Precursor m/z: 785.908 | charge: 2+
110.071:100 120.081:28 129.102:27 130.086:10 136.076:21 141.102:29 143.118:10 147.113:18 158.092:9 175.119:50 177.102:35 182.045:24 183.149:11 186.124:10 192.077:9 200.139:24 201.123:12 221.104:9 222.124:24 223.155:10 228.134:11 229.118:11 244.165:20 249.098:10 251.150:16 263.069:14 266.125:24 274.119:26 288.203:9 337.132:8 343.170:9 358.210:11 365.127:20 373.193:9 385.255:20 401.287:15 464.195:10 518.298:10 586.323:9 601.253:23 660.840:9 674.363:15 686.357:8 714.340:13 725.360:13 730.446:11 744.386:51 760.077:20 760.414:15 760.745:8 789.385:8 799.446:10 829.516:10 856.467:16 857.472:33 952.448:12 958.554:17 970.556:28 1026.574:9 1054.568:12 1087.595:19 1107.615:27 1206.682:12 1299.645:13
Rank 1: (+57.02)-FC(+57.02)VHLIPETLER
Confidence: 0.85
Not ruled out: other (0.15)
PTMs: carbamidomethylation on the N-terminus and carbamidomethylation on C2
Formula: C70H111N19O20S
Theoretical neutral mass: 1569.7973 Da
Bonds covered: 7 of 11
From protein: Riboflavin synthase (ribC, P0AFU8)
Protein's organism: Escherichia coli
Measured neutral mass: 1569.801 Da
Fragment assignments: 110.07 (immonium H), 744.39 (y6), 175.12 (y1), 177.10 (a1), 857.47 (y7), 970.56 (y8), 120.08 (immonium F), 1107.62 (y9), 601.25 (b4), 365.13 (b2), 251.15 (internal-HL), 714.34 (b5), 1206.68 (y10), 518.30 (y4), 223.16 (internal-HL-CO), 464.20 (b3), 158.09 (y1-NH3), 337.13 (a2)

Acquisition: Sample from Escherichia coli. The sample was digested using trypsin. The mass spectrometer used was Q Exactive, with HCD as the fragmentation method.